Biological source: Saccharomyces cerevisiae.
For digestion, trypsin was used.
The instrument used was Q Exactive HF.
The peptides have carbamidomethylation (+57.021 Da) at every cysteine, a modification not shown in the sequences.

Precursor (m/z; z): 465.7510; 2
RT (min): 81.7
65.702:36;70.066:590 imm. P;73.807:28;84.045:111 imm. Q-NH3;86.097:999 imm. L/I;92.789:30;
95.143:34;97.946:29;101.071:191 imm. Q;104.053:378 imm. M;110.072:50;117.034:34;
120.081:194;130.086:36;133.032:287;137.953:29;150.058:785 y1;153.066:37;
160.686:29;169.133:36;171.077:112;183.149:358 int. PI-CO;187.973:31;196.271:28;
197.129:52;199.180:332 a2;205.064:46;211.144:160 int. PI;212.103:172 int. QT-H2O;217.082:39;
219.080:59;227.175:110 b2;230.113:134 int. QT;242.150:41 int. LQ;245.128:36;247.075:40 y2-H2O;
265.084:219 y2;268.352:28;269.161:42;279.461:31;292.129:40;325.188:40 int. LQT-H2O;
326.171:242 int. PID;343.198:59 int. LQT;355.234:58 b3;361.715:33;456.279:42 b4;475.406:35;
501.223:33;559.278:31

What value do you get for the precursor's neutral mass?
929.487 Da, from (m/z − 1.00728) × 2.

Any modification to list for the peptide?
No, nothing to report.

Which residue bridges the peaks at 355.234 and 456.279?
gap=101.045; residue=threonine (T); residue mass=101.048

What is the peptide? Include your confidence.
LLQTPIDM (very likely)

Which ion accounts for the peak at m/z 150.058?
m/z 150.058 = y1; the last residue (M), charge 1+.